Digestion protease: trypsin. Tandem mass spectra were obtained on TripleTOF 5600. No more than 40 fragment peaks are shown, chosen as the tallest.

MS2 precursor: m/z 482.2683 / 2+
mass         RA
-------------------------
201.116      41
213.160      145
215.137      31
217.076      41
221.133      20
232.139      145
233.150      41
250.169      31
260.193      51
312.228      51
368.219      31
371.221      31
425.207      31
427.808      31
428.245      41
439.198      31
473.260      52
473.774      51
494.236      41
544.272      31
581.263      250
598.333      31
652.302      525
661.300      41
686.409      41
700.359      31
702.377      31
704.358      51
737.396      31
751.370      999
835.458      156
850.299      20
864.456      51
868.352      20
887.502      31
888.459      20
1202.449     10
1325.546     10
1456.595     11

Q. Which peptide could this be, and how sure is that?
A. VIVASFDGR (99%)

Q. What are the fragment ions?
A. 232.139 is y2, 494.236 is y4, 581.263 is y5, 652.302 is y6, 751.370 is y7, 864.456 is y8, 213.160 is b2, 312.228 is b3, 473.260 is prec-H2O^2

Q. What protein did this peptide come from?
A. Uncharacterized protein (GSONMT00072970001, A0A060WE78), residues 567 to 575; it is shared, with other genes numbering 18.

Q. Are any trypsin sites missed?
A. No site was missed.

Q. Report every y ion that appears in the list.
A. y2, y4, y5, y6, y7 and y8.